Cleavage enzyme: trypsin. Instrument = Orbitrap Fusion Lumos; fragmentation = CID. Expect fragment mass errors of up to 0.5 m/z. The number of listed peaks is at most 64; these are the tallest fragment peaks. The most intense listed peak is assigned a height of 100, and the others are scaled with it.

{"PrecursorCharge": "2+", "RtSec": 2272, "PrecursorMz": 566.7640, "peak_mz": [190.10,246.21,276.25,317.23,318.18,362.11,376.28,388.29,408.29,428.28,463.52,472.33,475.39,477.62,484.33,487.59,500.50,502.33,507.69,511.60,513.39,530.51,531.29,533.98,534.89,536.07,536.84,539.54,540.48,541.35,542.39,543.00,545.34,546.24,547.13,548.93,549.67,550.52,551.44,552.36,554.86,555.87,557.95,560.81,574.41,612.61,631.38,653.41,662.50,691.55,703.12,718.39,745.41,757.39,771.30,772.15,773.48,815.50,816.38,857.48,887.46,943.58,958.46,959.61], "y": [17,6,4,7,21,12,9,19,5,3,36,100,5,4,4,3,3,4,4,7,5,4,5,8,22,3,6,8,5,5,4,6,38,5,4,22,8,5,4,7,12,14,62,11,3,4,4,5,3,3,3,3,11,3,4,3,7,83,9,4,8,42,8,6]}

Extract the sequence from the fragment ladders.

Precursor record: m/z 566.7640 | charge 2+ | neutral mass 1131.513 Da.

Beginning at water plus a proton (19.018), read the y ions from the C-terminus:
y2 246.21: +227.19 = a gap that fits A + R, or L/I + N, or Q + V (order open)
y3 317.23: +71.02 = A
y4 388.29: +71.06 = A
y5 574.41: +186.12 = W
y6 631.38: +56.97 = G
y7 718.39: +87.01 = S
y8 815.50: +97.11 = P
y9 943.58: +128.08 = Q
What is left from the last y ion to MH+: 188.94 = residues left unassigned

b ladder, read from the N-terminal end, beginning with a proton (1.007):
b? 190.10: +189.09 = residues left unassigned
b? 318.18: +128.08 = Q
b? 502.33: +184.15 = a gap that fits A + L/I, or P + S (order open)
b? 745.41: +243.08 = a gap that fits D + Q, or E + N, or G + W, or R + S (order open)
b? 887.46: +142.05 = possibly A + A
b? 958.46: +71.00 = A
Subtract the last b ion from the whole peptide (MH+, less water): 156.05 = R

So far the sequence reads [189.09 Da]QPSGWAAAR, with masses in place of the unread parts.

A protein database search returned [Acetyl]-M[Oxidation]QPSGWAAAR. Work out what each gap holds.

[Acetyl]-M[Oxidation] weighs 189.046, for the gap of 189.09.
Its calculated mass is 1131.513 Da, and the precursor gives 1131.513.

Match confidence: very high, 99%
Peaks accounted for:
* 190.10 = b1
* 246.21 = y2
* 317.23 = y3
* 318.18 = b2
* 388.29 = y4
* 408.29 = y8^2
* 463.52 = y9-H2O^2
* 472.33 = y9^2
* 484.33 = b4-H2O
* 502.33 = b4
* 531.29 = a5
* 557.95 = precursor-H2O^2
* 574.41 = y5
* 631.38 = y6
* 718.39 = y7
* 745.41 = b6
* 815.50 = y8
* 887.46 = b8
* 943.58 = y9
* 958.46 = b9